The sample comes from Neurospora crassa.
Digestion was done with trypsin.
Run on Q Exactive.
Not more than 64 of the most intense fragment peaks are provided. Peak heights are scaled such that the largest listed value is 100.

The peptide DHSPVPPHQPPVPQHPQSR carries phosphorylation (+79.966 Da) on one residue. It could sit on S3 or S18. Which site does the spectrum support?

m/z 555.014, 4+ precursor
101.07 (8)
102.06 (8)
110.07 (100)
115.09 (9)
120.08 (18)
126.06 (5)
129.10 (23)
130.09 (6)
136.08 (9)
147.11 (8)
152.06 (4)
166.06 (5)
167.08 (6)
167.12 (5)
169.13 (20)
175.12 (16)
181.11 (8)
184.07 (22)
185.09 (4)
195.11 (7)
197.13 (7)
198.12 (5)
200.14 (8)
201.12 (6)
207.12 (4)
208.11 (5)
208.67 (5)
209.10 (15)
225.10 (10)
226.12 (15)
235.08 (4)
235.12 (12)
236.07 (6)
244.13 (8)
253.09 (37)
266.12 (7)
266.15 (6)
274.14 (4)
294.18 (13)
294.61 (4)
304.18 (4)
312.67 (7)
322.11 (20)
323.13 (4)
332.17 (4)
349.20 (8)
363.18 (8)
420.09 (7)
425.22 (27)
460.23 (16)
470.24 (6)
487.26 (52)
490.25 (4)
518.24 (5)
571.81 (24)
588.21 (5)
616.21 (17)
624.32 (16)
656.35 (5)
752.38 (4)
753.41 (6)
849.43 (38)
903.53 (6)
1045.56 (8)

The site that agrees with y7++ at 425.22, y4 at 487.26 and y7 at 849.43 is S3 and not S18. So it is S3: DHS[Phospho]PVPPHQPPVPQHPQSR.

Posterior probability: 99%
Fragment assignments:
m/z 110.07: imm(H)
m/z 487.26: y4
m/z 849.43: y7
m/z 253.09: b2
m/z 425.22: y7++
m/z 571.81: y10++
m/z 169.13: int. PV-CO
m/z 322.11: b3-H3PO4
m/z 616.21: b5
m/z 175.12: y1
m/z 460.23: int. PPHQ
m/z 624.32: y5
m/z 226.12: int. QP
m/z 294.18: int. PVP
m/z 235.12: int. PH
m/z 225.10: a2
m/z 101.07: imm(Q)
m/z 1045.56: y9
m/z 363.18: int. PHQ
m/z 244.13: y4++
m/z 197.13: int. PV
m/z 195.11: int. PP
m/z 312.67: y5++
m/z 420.09: b3
m/z 470.24: y4-NH3
m/z 588.21: a5
m/z 656.35: int. PVPPHQ
m/z 167.12: int. PP-CO
m/z 518.24: b5-H3PO4
m/z 198.12: int. QP-CO
m/z 207.12: int. PH-CO
m/z 332.17: int. PPH
m/z 752.38: y6
m/z 235.08: b2-H2O